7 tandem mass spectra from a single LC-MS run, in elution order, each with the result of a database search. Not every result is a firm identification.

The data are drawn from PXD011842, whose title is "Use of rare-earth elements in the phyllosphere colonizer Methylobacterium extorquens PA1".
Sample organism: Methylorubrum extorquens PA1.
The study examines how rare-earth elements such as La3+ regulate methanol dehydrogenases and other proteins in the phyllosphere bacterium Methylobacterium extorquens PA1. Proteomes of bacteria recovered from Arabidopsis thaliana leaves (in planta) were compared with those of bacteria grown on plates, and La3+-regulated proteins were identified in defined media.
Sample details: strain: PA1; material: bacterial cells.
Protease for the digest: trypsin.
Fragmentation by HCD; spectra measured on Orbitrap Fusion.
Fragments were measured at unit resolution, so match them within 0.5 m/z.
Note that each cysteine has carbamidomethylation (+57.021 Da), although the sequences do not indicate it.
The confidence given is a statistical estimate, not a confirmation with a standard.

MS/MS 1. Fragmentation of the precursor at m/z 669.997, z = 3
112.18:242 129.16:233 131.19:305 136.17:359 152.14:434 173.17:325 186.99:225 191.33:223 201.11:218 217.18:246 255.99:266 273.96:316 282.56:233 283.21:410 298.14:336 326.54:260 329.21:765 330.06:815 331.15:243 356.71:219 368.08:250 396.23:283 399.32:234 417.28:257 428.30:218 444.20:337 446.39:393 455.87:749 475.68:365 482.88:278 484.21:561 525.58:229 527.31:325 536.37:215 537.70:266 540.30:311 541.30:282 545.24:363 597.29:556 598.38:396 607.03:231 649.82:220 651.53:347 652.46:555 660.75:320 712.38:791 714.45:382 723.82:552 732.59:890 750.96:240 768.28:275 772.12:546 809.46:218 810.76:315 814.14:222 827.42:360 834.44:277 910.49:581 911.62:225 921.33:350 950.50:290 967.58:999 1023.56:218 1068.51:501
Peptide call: VTDTQPGQLTGPTNGPN[Deamidated]GPR (85%); else VTDTQPGQLTGPTN[Deamidated]GPNGPR (10%)
Localization is not certain.
Marked peaks, assuming the first: a2 = 173.17, b2 = 201.11, b3-H2O = 298.14, y3 = 329.21, y7++ = 356.71, b4 = 417.28, y4 = 444.20, y9++ = 455.87, y10++ = 484.21, b5-H2O = 527.31, y5 = 541.30, b5 = 545.24, y7 = 712.38, y15++ = 732.59, b8-H2O = 809.46, b8 = 827.42, y9 = 910.49, y9 isotope = 911.62, y10-NH3 = 950.50, y10 = 967.58, b10-H2O = 1023.56, y11 = 1068.51

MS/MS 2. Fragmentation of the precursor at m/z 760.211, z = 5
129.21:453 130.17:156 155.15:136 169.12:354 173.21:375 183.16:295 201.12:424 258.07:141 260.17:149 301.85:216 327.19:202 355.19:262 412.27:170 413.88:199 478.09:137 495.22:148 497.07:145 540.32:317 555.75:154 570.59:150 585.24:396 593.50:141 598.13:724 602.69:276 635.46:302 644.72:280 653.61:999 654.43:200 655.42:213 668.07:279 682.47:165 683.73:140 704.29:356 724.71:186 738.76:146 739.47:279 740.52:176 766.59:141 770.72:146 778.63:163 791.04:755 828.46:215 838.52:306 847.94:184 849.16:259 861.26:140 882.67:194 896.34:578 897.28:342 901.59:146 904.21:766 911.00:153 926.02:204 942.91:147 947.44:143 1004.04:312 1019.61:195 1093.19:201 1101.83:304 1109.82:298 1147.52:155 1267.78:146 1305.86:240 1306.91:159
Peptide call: LSPGDKVIAGESVDVKPGN[Deamidated]AAPIGSMPVGTIVHNVELK (60%)
Marked peaks: y1-H2O = 129.21, a2 = 173.21, b2-H2O = 183.16, b2 = 201.12, y2 = 260.17, y5++ = 301.85, b4 = 355.19, y12++ = 653.61, y20+++ = 683.73, y6 = 739.47, y15++ = 791.04, y7 = 838.52, y25+++ = 849.16, y27+++ = 911.00, b21++ = 1004.04, y22++ = 1101.83, y12 = 1305.86, y12 isotope = 1306.91

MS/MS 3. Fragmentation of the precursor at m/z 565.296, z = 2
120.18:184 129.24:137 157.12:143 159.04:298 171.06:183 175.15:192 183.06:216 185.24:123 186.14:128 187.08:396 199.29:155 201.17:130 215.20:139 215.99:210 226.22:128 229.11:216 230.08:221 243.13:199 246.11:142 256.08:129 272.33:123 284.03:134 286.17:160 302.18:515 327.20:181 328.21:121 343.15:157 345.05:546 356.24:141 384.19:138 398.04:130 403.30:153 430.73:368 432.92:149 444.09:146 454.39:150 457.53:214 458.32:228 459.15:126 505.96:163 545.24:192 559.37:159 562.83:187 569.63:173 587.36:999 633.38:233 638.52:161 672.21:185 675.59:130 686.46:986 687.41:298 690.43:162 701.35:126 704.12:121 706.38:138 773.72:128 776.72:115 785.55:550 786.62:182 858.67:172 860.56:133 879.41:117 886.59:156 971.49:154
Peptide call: [Carbamyl]-DGEVVELVAR (90%)
Marked peaks: y1-H2O = 157.12, b1 = 159.04, y1 = 175.15, b2 = 215.99, y2-NH3 = 229.11, y2 = 246.11, b3-H2O or y3-H2O = 327.20, b3 or y3 = 345.05, b4 = 444.09, y4 = 458.32, y5 = 587.36, b6 = 672.21, y6 = 686.46, y6 isotope = 687.41, y7 = 785.55, y7 isotope = 786.62, y9 = 971.49

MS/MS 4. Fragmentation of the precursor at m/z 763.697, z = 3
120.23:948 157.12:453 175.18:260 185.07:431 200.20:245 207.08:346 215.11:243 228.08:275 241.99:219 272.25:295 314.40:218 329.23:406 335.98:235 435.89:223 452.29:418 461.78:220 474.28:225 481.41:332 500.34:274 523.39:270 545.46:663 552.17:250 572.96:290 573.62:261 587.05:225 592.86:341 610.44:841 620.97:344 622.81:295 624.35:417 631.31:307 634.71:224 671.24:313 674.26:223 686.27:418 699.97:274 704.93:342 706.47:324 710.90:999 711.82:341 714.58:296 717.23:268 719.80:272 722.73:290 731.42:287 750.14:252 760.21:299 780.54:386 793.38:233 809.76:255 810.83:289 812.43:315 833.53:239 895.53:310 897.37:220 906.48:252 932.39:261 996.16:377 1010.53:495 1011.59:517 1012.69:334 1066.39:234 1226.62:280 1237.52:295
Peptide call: ALQNAGYDVLSFDN[Deamidated]GLSAYNR (99%)
Marked peaks: imm(F) = 120.23, a2 or y1-H2O = 157.12, y1 = 175.18, b2 = 185.07, y2-NH3 = 272.25, y3 = 452.29, y4 or b10++ = 523.39, y5 = 610.44, y11++ = 622.81, y6-NH3 = 706.47, y7 = 780.54, b8 = 833.53, y8 = 895.53, b9 or y17++ = 932.39, y9 = 1010.53, y11-H2O = 1226.62

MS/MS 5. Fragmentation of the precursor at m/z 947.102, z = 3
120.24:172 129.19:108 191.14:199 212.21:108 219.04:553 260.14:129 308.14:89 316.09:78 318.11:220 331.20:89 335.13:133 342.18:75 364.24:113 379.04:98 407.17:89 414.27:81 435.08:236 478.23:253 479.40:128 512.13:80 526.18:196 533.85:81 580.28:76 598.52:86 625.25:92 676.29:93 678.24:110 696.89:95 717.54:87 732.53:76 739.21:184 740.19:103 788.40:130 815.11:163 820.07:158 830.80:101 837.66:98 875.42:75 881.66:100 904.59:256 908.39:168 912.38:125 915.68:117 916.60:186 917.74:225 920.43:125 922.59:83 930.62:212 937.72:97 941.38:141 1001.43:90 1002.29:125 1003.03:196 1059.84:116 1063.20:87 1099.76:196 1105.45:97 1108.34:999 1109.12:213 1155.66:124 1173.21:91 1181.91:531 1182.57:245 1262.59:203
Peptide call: FAVCFPNGCFAEAGGVSN[Deamidated]ELMTGFKK (40%); else FAVCFPN[Deamidated]GCFAEAGGVSNELMTGFKK (20%)
Localization is not certain.
Marked peaks, assuming the first: a2 = 191.14, b2 = 219.04, b3 = 318.11, b4 = 478.23, y5 = 580.28, b5 = 625.25, y21+++ = 739.21, b8-H2O = 875.42, precursor-H2O+++ = 941.38, y19++ = 1002.29, y20++ = 1059.84, y21++ = 1108.34, y10 = 1155.66, y22++ = 1181.91

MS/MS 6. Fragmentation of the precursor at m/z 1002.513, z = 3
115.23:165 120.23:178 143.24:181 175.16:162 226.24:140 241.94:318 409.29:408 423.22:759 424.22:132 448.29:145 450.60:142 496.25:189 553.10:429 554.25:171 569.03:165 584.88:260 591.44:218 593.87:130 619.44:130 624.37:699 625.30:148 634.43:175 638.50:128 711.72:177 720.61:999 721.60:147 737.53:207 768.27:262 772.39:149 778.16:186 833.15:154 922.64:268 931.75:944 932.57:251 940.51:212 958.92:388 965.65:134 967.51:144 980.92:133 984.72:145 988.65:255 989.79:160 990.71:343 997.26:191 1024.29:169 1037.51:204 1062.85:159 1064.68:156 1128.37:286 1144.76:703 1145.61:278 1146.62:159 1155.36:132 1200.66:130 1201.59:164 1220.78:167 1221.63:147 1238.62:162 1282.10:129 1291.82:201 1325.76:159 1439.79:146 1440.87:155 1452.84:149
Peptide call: [Carbamyl]-VVNPADLAHALPPLDPAAYDNALAGSPHR (70%)
Marked peaks: a1 = 115.23, b1 = 143.24, y1 = 175.16, b2 = 241.94, y3 = 409.29, y4 = 496.25, y5 = 553.10, y5 isotope = 554.25, y6 = 624.37, y6 isotope = 625.30, y14++ = 720.61, y7 = 737.53, y15++ = 778.16, y18++ = 931.75, y10 = 1037.51, b11 = 1144.76, b11 isotope = 1145.61, y11 = 1200.66, y26++ or y13-NH3 = 1325.76, y14 = 1439.79, y14 isotope = 1440.87

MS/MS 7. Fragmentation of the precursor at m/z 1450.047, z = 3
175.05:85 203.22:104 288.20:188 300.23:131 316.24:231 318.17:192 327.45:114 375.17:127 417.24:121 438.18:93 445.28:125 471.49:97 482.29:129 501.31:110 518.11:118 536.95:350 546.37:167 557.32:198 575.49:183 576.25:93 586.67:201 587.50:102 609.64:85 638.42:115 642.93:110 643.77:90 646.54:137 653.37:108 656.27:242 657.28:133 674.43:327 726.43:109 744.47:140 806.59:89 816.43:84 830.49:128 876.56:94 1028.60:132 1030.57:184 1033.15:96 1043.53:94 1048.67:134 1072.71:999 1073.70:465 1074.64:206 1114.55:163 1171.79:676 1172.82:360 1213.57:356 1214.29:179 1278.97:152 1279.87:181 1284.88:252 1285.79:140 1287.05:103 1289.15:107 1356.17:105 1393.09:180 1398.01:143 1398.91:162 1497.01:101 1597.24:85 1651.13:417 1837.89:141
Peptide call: TTDVTGVCTLPEGTEMVMPGDN[Deamidated]VTMDVVLIVPVAMEEKLR (60%)
Marked peaks: b2 = 203.22, y2 or b6++ = 288.20, b3-H2O = 300.23, b3 = 318.17, b4 = 417.24, y9++ = 536.95, b6-H2O = 557.32, b6 = 575.49, y10++ = 586.67, y11++ = 642.93, b7 or y5 = 674.43, b8-H2O = 816.43, y7 = 876.56, b10 = 1048.67, y9 = 1072.71, y9 isotope = 1073.70, y10 = 1171.79, y10 isotope = 1172.82, y22++ = 1213.57, y11 = 1284.88, y11 isotope = 1285.79, y12 = 1398.01, y13 = 1497.01, y30++ = 1651.13, b35++ or y33++ = 1837.89